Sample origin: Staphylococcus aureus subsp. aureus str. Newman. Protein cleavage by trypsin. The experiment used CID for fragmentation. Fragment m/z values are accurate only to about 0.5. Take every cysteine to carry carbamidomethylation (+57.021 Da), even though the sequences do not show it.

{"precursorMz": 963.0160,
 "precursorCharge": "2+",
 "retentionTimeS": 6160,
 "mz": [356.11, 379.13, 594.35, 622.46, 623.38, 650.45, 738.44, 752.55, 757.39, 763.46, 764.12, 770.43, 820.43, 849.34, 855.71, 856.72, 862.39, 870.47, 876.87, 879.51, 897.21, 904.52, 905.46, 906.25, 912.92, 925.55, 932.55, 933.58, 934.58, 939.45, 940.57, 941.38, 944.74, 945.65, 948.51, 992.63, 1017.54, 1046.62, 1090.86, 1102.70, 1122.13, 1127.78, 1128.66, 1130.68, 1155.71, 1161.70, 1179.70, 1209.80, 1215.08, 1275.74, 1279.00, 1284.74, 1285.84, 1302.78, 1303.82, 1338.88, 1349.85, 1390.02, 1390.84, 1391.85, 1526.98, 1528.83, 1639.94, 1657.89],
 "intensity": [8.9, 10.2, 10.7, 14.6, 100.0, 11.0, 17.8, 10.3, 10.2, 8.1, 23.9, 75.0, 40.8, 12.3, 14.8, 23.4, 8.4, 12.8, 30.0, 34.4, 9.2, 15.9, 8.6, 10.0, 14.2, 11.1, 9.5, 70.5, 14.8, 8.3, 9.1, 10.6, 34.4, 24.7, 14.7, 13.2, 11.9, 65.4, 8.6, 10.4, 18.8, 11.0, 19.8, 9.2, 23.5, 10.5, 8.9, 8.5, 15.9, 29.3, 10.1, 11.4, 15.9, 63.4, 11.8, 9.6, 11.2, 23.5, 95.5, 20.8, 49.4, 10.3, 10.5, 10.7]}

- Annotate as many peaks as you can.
  623.38 = y5 | 770.43 = y6 +F | 933.58 = y7 +Y | 1046.62 = y8 +I | 1161.70 = y9 +D | 1275.74 = y10 +N | 1390.84 = y11 +D | 1526.98 = y12 +K(+8.01) | 764.12 = y12++ | 820.43 = y13++ +L | 650.45 = b6 | 879.51 = b8 +ND | 992.63 = b9 +I | 1155.71 = b10 +Y | 1302.78 = b11 +F | 1528.83 = b13 +PE | 1657.89 = b14 +E | 752.55 = y6-H2O | 1284.74 = b11-H2O | 1285.84 = b11-NH3 | 622.46 = a6 | 1639.94 = y13 or b14-H2O | 934.58 = y7 13C | 1303.82 = b11 13C | 1391.85 = y11 13C

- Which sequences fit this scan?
  TALLK(+8.01)DNDIYFPEELK(+8.01) (very high)

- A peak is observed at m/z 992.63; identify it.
  Peak m/z 992.63 -> b9: the first 9 residues (TALLKDNDI), charge 1+.

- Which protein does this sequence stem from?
  Poly(ribitol-phosphate) beta-N-acetylglucosaminyltransferase TarS (tarS, A0A0H3JPC6), residues 160 to 175.

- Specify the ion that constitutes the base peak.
  m/z 623.38 is labelled y5, which refers to the last 5 residues (PEELK), charge 1+.

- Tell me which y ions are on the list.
  y5, y6, y7, y8, y9, y10, y11, y12 and y13.